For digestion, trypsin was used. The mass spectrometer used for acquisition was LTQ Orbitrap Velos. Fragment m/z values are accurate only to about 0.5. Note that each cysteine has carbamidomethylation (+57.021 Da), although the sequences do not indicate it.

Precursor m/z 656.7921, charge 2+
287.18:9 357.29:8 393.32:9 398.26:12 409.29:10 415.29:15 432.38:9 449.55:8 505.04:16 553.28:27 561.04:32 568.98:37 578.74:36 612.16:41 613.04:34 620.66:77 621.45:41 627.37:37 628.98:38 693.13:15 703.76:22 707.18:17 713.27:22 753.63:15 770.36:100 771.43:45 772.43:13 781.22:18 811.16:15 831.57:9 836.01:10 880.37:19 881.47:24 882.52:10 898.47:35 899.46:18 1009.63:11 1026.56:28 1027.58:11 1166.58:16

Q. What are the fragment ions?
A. 393.32 -> y3, 553.28 -> y4, 713.27 -> y5, 357.29 -> y5++, 770.36 -> y6, 898.47 -> y7, 1026.56 -> y8, 287.18 -> b3, 415.29 -> b4, 1166.58 -> b10, 881.47 -> y7-NH3, 398.26 -> b4-NH3, 771.43 -> y6 isotope, 882.52 -> y7-NH3 isotope, 899.46 -> y7 isotope, 1027.58 -> y8 isotope

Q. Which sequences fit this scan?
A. TGQQQGCCFVK
Match probability: 99%
Next best: none

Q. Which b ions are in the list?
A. b3, b4 and b10.

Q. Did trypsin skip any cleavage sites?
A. Zero missed sites.